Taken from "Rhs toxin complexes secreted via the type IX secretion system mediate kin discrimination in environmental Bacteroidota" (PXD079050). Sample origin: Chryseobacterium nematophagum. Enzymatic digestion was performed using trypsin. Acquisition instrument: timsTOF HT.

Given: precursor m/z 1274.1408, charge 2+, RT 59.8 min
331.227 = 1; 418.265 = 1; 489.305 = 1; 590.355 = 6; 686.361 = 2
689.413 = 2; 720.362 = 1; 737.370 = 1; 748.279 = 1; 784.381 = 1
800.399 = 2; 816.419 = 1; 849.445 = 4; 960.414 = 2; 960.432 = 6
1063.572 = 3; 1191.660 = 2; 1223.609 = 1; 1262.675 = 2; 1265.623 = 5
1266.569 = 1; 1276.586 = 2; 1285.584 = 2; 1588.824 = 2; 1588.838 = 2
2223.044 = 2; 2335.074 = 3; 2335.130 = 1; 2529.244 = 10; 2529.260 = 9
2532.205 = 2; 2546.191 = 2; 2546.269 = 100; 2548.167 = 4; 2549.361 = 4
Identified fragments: 418.265 -> y(4), 489.305 -> y(5), 590.355 -> y(6), 686.361 -> b(6), 689.413 -> y(7), 737.370 -> y(14)-NH3^2, 800.399 -> b(7), 849.445 -> y(8), 960.432 -> b(8), 1063.572 -> y(10), 1191.660 -> y(11), 1262.675 -> y(12), 1265.623 -> prec-NH3^2, 1285.584 -> b(11), 2335.130 -> y(21)
ID: IVLDMNNC(+57.02)PDIAQTLC(+57.02)VTASALK (99%)
Modifications: carbamidomethylation on C8 and carbamidomethylation on C16
Theoretical neutral mass: 2546.2543 Da
Protein match: 3-phosphoshikimate 1-carboxyvinyltransferase (D1632_18055, A0A3M7L8B6)
Location: 283-305
Organism: Chryseobacterium nematophagum
Measured neutral mass: 2546.267 Da
Order not fixed by the main ion series: I1-V2, L3-N6, P9-I11, T14-L15, S20-K23